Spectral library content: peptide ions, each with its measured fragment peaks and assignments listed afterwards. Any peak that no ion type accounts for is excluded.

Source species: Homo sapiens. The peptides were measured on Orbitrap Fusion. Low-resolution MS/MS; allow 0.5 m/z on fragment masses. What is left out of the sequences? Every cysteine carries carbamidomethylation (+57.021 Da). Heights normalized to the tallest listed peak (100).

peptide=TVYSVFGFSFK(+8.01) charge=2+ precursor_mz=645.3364
<p m="120.09" h="7"/> immonium F
<p m="136.07" h="29"/> immonium Y
<p m="155.09" h="6"/> y1
<p m="173.11" h="100"/> a2
<p m="201.13" h="24"/> b2
<p m="302.18" h="8"/> y2
<p m="389.18" h="15"/> y3
<p m="433.19" h="3"/> b4-H2O
<p m="536.32" h="8"/> y4
<p m="593.32" h="15"/> y5
<p m="594.26" h="4"/> y5+i
<p m="740.30" h="24"/> y6
<p m="741.31" h="7"/> y6+i
<p m="839.41" h="10"/> y7
<p m="840.45" h="5"/> y7+i
<p m="926.44" h="19"/> y8
<p m="927.43" h="9"/> y8+i
<p m="1071.47" h="3"/> y9-H2O
<p m="1089.46" h="29"/> y9
<p m="1090.44" h="18"/> y9+i
How sure: 0.99

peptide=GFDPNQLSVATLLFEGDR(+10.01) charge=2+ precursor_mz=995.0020
<p m="177.09" h="11"/> a2
<p m="185.09" h="25"/> y1
<p m="340.13" h="38"/> y3-NH3
<p m="357.12" h="20"/> y3
<p m="486.16" h="13"/> y4
<p m="633.33" h="22"/> y5
<p m="642.34" h="10"/> b6-NH3
<p m="746.41" h="21"/> y6
<p m="835.67" h="9"/> y15²⁺
<p m="859.41" h="13"/> b8 or y7
<p m="960.48" h="35"/> y8
<p m="961.44" h="14"/> y8+i
<p m="1031.51" h="56"/> y9
<p m="1032.52" h="34"/> y9+i
<p m="1130.56" h="30"/> y10
<p m="1131.56" h="20"/> y10+i
<p m="1217.58" h="100"/> y11
<p m="1218.55" h="76"/> y11+i
<p m="1330.71" h="40"/> y12
<p m="1331.65" h="32"/> y12+i
<p m="1458.72" h="13"/> y13
<p m="1459.67" h="11"/> y13+i
How sure: 0.99